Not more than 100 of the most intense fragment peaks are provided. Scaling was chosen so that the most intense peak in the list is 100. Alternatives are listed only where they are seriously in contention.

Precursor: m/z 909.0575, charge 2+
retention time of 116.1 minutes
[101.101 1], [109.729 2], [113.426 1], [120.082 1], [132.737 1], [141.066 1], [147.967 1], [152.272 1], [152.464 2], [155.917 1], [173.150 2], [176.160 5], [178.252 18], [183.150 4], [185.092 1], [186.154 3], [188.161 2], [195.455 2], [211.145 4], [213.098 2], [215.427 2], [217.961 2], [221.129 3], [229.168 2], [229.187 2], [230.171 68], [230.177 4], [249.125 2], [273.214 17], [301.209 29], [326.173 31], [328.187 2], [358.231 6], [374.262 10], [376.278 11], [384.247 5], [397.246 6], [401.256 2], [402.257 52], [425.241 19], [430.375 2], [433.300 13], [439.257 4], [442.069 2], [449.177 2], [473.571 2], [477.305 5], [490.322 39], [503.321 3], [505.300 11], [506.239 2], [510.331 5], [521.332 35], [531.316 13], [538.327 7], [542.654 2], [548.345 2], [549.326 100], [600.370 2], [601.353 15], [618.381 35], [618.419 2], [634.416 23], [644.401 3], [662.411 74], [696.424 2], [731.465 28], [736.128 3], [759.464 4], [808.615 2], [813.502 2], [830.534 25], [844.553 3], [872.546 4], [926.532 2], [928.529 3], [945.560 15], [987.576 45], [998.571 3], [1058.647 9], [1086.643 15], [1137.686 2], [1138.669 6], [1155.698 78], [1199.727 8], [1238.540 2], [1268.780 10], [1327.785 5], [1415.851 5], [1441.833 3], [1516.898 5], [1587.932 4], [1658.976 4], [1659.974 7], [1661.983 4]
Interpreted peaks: imm F at 120.08; int. LP-28 at 183.15; int. LP at 211.15; int. TF-28 at 221.13; tag ion at 230.17; int. TF at 249.13; a1 at 273.21; b1 at 301.21; int. PLD at 326.17; int. LDV at 328.19; a2 at 374.26; y1 at 376.28; b2-18 at 384.25; b2 at 402.26; int. PLDV at 425.24; y2 at 433.30; int. LPLD at 439.26; y3 at 490.32; a3 at 521.33; b3-18 at 531.32; int. PLDVI at 538.33; b3 at 549.33; y4-18 at 600.37; y4-17 at 601.35; y4 at 618.38; a4 at 634.42; b4-18 at 644.40; b4 at 662.41; y5 at 731.47; b5 at 759.46; y6-17 at 813.50; y6 at 830.53; a6 at 844.55; b6 at 872.55; y7-17 at 928.53; y7 at 945.56; b7 at 987.58; y8 at 1058.65; b8 at 1086.64; y9-18 at 1137.69; y9-17 at 1138.67; y9 at 1155.70; b9 at 1199.73; y10 at 1268.78; b10 at 1327.79; y11 at 1415.85; b12 at 1441.83; y12 at 1516.90
Possible identities:
  [TMT6plex]-ATFLPLDVIQGGK[TMT6plex] (prob. 0.99)
Mods: a TMT 6/10/11-plex tag on the N-terminus and a TMT 6/10/11-plex tag on K13
Monoisotopic mass: 1816.0864 Da
Error: +7.7 ppm
Cleavages seen: 12 of 12
Neutral mass: 1816.100 Da
Residues the ladder does not order: none

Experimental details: The sample was sourced from Desulfitobacterium hafniense DCB-2. Conditions of this sample: strain: DCB-2; material: cells; extract: OFF-Gel peptide fraction; fraction: 07. For digestion, trypsin was used. Measured on Orbitrap Fusion Lumos (HCD).